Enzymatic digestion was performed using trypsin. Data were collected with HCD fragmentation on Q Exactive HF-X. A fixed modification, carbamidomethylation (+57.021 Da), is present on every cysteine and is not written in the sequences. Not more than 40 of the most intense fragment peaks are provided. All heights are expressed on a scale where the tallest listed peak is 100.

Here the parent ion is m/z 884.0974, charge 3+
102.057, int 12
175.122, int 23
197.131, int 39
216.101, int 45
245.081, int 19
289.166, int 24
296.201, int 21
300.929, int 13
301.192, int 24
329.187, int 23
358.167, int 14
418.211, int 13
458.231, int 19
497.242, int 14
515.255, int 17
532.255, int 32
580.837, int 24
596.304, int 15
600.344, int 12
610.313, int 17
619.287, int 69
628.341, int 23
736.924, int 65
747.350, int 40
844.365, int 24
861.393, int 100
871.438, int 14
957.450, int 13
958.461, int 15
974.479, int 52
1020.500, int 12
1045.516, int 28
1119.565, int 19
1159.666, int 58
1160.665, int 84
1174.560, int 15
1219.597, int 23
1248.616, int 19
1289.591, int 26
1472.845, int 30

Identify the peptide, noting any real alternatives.
SGAIEGLGFMGVELDEALNQSNENR, probability 99%

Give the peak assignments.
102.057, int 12 immonium E
175.122, int 23 y1
197.131, int 39 ?
216.101, int 45 b3
245.081, int 19 int(DE)
289.166, int 24 y2
296.201, int 21 ?
300.929, int 13 ?
301.192, int 24 a4
329.187, int 23 b4
358.167, int 14 int(ELD)
418.211, int 13 y3
458.231, int 19 b5
497.242, int 14 b6-H2O
515.255, int 17 b6
532.255, int 32 y4
580.837, int 24 ?
596.304, int 15 ?
600.344, int 12 a7
610.313, int 17 ?
619.287, int 69 y5
628.341, int 23 b7
736.924, int 65 ?
747.350, int 40 y6
844.365, int 24 y7-NH3
861.393, int 100 y7
871.438, int 14 ?
957.450, int 13 y8-NH3
958.461, int 15 y8-NH3 isotope
974.479, int 52 y8
1020.500, int 12 b11
1045.516, int 28 y9
1119.565, int 19 b12
1159.666, int 58 ?
1160.665, int 84 ?
1174.560, int 15 y10
1219.597, int 23 ?
1248.616, int 19 b13
1289.591, int 26 y11
1472.845, int 30 ?

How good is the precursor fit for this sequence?
The deviation from the calculated m/z of 884.0853 is +13.7 ppm.